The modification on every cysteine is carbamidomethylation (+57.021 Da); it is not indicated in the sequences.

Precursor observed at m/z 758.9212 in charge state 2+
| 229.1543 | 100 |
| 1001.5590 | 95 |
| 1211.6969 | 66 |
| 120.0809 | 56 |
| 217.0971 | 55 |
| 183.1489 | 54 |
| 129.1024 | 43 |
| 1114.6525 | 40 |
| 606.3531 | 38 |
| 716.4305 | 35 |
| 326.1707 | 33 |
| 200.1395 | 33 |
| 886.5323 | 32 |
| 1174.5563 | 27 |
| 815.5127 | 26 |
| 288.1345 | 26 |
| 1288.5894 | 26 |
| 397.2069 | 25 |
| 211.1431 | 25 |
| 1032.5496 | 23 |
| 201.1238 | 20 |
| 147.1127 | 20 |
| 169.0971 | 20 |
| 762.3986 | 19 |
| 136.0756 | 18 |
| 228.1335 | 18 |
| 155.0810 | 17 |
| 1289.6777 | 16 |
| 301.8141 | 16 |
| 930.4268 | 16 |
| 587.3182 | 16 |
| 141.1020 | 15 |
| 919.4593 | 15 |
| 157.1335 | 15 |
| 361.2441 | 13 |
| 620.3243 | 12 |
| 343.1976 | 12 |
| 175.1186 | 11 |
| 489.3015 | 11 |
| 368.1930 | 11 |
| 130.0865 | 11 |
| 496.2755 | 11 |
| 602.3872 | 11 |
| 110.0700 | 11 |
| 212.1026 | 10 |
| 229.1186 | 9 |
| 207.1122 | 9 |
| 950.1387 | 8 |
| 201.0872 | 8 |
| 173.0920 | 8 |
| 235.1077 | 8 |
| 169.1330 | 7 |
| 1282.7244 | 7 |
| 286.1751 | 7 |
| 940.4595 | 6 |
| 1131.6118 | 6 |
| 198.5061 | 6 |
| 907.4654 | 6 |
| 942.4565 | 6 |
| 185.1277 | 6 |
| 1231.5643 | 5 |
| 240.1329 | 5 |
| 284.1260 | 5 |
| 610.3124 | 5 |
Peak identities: 120.0809: Imm-F, 129.1024: y1-H2O+, 130.0865: y1-NH3+, 141.1020: internal-AP-CO, 147.1127: y1+, 169.0971: internal-AP, 183.1489: internal-PL-CO, 200.1395: internal-NL-CO, 201.1238: internal-LD-CO, 207.1122: a2+, 211.1431: internal-PL, 217.0971: b2-H2O+, 228.1335: internal-NL, 229.1186: internal-LD, 235.1077: b2+, 288.1345: b3-H2O+, 326.1707: internal-PLD, 343.1976: internal-LQT, 361.2441: y3+, 397.2069: internal-APLD, 489.3015: y4+, 496.2755: internal-PLDAV, 602.3872: y5+, 606.3531: y11++, 716.4305: y6+, 886.5323: y8+, 1001.5590: y9+, 1114.6525: y10+, 1211.6969: y11+, 1282.7244: y12+
Candidates:
1. FSAPLDAVNLQTLK [almost certain]
Monoisotopic mass: 1515.8297 Da
Error: -1.2 ppm
Explained intensity: 63%
Taxon: Sordaria macrospora
Measured neutral mass: 1515.828 Da
Residues whose order the peaks leave open: F1-S2, A7-V8, T12-L13

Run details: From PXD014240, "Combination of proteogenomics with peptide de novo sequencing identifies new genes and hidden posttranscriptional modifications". The sample was prepared from Sordaria macrospora. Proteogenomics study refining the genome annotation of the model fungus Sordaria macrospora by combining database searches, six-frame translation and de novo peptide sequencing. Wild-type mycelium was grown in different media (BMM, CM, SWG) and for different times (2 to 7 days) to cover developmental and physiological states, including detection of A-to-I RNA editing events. Sample details: strain: R19027 (wild type); genotype: wild type; genome: PRJNA391581; material: mycelium; time: 7 days; medium: BMM liquid medium; method: trypsin digestion, pH 8. The sample was digested using trypsin.